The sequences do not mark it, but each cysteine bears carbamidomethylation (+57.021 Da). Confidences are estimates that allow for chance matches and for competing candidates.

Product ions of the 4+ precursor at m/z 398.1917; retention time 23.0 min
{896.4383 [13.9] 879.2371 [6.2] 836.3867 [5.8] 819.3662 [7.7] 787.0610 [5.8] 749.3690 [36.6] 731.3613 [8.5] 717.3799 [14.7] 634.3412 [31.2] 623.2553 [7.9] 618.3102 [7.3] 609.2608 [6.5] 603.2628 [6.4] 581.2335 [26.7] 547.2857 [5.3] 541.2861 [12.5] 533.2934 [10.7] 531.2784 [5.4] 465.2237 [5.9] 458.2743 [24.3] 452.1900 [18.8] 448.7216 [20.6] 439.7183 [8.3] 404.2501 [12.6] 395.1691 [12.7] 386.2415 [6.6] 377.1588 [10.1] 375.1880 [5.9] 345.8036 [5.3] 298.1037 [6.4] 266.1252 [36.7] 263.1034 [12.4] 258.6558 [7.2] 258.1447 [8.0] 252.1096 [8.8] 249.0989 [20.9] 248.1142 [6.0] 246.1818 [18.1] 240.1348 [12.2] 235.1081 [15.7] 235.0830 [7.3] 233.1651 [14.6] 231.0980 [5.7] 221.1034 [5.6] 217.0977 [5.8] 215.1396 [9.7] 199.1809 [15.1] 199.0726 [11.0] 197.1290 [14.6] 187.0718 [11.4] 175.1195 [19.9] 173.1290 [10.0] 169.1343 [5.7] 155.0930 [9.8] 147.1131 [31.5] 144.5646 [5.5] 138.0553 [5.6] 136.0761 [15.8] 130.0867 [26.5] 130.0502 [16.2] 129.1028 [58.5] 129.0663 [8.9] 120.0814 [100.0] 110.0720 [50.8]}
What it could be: {"HQEGEIFDTEKEK": "almost certain"}
PTMs: none; Formula: C68H104N18O26; Calculated mass: 1588.7369 Da; Matched intensity: 63%; Cleavages seen: 10 of 12; Protein match: Large ribosomal subunit protein eL6 (A0A8C4E4Z1); Location: 189-201; Taxon: Dicentrarchus labrax; Neutral mass: 1588.738 Da
Assignments:
{896.4383 [13.9][y_7] 879.2371 [6.2][unassigned] 836.3867 [5.8][unassigned] 819.3662 [7.7][unassigned] 787.0610 [5.8][unassigned] 749.3690 [36.6][y_6] 731.3613 [8.5][y_6-H2O] 717.3799 [14.7][unassigned] 634.3412 [31.2][y_5] 623.2553 [7.9][unassigned] 618.3102 [7.3][unassigned] 609.2608 [6.5][unassigned] 603.2628 [6.4][unassigned] 581.2335 [26.7][b_5] 547.2857 [5.3][unassigned] 541.2861 [12.5][unassigned] 533.2934 [10.7][y_4] 531.2784 [5.4][unassigned] 465.2237 [5.9][unassigned] 458.2743 [24.3][unassigned] 452.1900 [18.8][b_4] 448.7216 [20.6][y_7^2] 439.7183 [8.3][y_7-H2O^2] 404.2501 [12.6][y_3] 395.1691 [12.7][b_3] 386.2415 [6.6][y_3-H2O] 377.1588 [10.1][b_3-H2O] 375.1880 [5.9][y_6^2] 345.8036 [5.3][unassigned] 298.1037 [6.4][unassigned] 266.1252 [36.7][b_2] 263.1034 [12.4][FD internal] 258.6558 [7.2][unassigned] 258.1447 [8.0][y_2-H2O] 252.1096 [8.8][unassigned] 249.0989 [20.9][b_2-NH3] 248.1142 [6.0][b_2-H2O] 246.1818 [18.1][unassigned] 240.1348 [12.2][unassigned] 235.1081 [15.7][FD-CO internal] 235.0830 [7.3][unassigned] 233.1651 [14.6][unassigned] 231.0980 [5.7][TE internal] 221.1034 [5.6][unassigned] 217.0977 [5.8][unassigned] 215.1396 [9.7][unassigned] 199.1809 [15.1][unassigned] 199.0726 [11.0][unassigned] 197.1290 [14.6][unassigned] 187.0718 [11.4][EG internal] 175.1195 [19.9][unassigned] 173.1290 [10.0][unassigned] 169.1343 [5.7][unassigned] 155.0930 [9.8][unassigned] 147.1131 [31.5][y_1] 144.5646 [5.5][unassigned] 138.0553 [5.6][unassigned] 136.0761 [15.8][unassigned] 130.0867 [26.5][y_1-NH3] 130.0502 [16.2][unassigned] 129.1028 [58.5][y_1-H2O] 129.0663 [8.9][unassigned] 120.0814 [100.0][imm. F] 110.0720 [50.8][imm. H]}

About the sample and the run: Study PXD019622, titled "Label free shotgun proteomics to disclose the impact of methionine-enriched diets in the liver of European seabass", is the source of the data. Sample origin: Dicentrarchus labrax. The enzyme used for digestion was trypsin. The experiment used Q Exactive as its mass spectrometer.